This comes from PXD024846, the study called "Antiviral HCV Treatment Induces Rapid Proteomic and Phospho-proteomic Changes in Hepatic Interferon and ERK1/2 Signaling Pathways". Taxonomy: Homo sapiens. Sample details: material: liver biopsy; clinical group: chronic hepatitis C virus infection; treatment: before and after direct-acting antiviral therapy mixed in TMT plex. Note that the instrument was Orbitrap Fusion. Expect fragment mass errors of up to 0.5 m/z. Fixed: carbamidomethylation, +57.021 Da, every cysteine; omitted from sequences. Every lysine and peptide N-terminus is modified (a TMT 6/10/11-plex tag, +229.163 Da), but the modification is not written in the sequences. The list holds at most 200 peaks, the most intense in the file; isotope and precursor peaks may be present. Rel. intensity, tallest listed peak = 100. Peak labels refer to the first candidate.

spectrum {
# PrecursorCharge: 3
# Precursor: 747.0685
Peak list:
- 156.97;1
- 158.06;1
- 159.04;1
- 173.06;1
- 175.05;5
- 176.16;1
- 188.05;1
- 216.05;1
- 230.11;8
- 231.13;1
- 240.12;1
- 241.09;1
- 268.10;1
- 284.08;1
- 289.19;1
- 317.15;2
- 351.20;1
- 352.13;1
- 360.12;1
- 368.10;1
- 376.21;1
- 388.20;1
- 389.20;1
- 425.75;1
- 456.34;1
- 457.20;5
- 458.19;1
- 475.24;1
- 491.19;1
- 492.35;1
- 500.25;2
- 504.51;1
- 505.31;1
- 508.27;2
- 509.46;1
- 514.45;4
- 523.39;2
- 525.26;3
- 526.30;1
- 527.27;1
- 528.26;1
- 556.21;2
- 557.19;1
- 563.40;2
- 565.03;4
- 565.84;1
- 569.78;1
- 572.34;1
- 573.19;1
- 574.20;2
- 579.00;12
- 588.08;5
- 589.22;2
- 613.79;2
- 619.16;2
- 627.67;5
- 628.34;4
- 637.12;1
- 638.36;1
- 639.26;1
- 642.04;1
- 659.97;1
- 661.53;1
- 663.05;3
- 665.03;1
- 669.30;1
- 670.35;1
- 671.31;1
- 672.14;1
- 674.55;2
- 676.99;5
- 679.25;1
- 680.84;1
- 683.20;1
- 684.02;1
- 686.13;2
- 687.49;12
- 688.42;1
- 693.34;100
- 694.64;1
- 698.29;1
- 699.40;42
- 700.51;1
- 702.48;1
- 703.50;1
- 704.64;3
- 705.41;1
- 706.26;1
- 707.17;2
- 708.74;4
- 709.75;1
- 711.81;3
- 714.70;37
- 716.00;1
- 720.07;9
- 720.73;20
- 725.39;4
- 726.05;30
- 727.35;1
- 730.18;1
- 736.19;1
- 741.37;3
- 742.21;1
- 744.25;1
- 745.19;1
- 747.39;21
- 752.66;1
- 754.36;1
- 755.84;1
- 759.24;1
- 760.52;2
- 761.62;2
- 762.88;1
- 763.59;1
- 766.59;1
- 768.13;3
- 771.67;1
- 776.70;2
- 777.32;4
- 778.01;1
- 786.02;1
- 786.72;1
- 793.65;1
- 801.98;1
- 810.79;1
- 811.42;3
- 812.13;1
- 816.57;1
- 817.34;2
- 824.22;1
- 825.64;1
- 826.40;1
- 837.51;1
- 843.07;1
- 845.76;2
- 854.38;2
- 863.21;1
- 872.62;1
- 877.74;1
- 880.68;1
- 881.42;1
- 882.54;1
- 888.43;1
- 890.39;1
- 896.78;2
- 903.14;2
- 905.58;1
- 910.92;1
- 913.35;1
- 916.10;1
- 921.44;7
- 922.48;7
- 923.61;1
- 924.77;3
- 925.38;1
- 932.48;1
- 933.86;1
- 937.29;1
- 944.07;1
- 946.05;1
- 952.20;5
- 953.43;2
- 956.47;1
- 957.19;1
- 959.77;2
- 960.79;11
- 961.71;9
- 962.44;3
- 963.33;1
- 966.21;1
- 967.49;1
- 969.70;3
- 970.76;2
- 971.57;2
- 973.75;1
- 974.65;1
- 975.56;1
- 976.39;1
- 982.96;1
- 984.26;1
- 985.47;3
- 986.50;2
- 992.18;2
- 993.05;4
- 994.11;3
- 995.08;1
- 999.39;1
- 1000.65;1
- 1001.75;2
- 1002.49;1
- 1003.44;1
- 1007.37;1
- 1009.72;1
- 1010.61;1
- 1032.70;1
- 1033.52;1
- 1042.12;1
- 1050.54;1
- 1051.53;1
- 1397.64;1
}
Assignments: y1 = 175.05 | y9 = 985.47 | b1 = 317.15 | b6++ = 563.40 | b9++ = 726.05 | b3-H3PO4 = 457.20 | b4-H3PO4 = 556.21 | b6-H3PO4++ = 514.45 | b7-H3PO4++ = 579.00 | b9-H3PO4++ = 676.99 | b10-H3PO4++ = 720.73 | b11-H3PO4++ = 777.32 | b13-H3PO4++ = 854.38 | precursor-H3PO4+++ = 714.70 | b3-H3PO4 iso1 = 458.19
Proposed peptide: SAS(+79.97)VNKEPVSLPGIM(+15.99)R (prob. 95%)
PTMs: phosphorylation on S3 and oxidation on M15
Molecular formula: C88[13C]8H166N23[15N]2O31PS
Intensity explained: 23%
Cleavages seen: 5 of 15
From protein: LIM domain only protein 7 (LMO7, Q8WWI1)
Position in protein: 1491-1506
Organism: Homo sapiens